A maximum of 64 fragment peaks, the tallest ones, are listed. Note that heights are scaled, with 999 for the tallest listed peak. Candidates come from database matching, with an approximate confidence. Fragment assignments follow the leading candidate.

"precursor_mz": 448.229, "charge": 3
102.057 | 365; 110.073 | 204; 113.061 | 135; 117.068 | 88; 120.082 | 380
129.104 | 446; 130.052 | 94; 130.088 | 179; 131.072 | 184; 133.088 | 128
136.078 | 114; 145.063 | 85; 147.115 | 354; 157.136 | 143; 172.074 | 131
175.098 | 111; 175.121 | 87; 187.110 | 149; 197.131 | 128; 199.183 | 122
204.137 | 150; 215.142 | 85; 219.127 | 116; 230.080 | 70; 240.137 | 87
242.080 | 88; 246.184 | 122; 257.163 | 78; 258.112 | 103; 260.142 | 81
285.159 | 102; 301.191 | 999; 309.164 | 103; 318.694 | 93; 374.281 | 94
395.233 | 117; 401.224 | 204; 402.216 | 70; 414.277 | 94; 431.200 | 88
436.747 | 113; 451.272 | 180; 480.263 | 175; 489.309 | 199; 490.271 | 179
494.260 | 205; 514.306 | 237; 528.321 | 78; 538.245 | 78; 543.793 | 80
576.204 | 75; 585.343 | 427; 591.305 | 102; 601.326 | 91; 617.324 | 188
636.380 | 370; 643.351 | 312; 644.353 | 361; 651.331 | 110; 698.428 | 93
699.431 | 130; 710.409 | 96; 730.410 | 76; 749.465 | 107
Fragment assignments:
147.115	y1 +K
246.184	y2 +V
374.281	y3 +K
489.309	y4 +D
636.380	y5 +F
318.694	y5²⁺
749.465	y6 +I
129.104	y1-H2O
130.088	y1-NH3
576.204	b5-H2O
490.271	internal FDKV
102.057	imm E
120.082	imm F
Top candidate: M(+15.99)TDTEIFDKVK - very high, 99%
Chemical formula: C58H95N13O21S; Explained intensity: 28%; Bonds covered: 6 of 10; Neutral mass: 1341.665 Da
Probably co-isolated: KQSGLEIGNLPGK, charge 3, m/z 447.59; its peaks: y2 204.137, b2 257.163, y3 301.191, y4 414.277, b5 514.306, y5 528.321, y6 585.343, b6 643.351, y7 698.428

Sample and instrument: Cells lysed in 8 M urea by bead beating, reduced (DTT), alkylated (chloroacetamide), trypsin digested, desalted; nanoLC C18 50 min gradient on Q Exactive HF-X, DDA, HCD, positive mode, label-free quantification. Experimental condition: material: bacterial cells; medium: meat simulation medium; time: exponential growth phase. Proteolysis was carried out with trypsin. Acquired on Q Exactive HF-X with HCD.